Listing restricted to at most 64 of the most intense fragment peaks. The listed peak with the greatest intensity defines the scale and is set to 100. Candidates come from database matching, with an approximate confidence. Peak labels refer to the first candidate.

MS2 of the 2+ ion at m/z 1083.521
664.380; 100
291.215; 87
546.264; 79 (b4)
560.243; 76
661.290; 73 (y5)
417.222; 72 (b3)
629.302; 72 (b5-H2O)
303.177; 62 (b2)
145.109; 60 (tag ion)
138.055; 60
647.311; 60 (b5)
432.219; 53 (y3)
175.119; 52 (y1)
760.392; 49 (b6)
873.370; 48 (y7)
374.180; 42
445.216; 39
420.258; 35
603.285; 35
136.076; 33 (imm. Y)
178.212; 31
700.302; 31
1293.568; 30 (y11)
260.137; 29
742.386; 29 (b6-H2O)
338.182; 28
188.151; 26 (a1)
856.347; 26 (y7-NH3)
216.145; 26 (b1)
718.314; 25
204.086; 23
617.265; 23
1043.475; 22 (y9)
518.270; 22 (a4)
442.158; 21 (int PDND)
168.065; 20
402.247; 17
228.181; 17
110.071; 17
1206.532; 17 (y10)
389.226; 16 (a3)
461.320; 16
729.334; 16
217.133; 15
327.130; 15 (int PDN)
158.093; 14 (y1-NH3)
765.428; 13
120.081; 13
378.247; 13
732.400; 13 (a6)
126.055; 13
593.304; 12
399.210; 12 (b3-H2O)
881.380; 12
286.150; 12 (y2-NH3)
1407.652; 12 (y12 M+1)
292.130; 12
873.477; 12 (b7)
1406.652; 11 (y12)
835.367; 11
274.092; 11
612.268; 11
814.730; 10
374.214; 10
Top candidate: (itraq4)-ASNETLISYGIPDNDEQR
Reliability: 0.99
Close rivals: none close
Modifications: an iTRAQ 4-plex tag on the N-terminus
Chemical formula: C88[13C]3H144N25[15N]O35
Monoisotopic mass: 2165.0358 Da
Share of listed intensity explained: 53%
Backbone bonds with an ion: 13 of 17
From protein: Spermatogenesis-associated protein 33 (Spata33, Q8C624)
Species: Mus musculus
Order not fixed by the main ion series: G10-I11, P12-D13, N14-D15, E16-Q17

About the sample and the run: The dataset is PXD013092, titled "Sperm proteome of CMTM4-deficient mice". Organism of origin: Mus musculus. Conditions of this sample: material: sperm; itraq mix: Cmtm4 knockout and wild type. Proteins were digested with trypsin. The instrument was Q Exactive.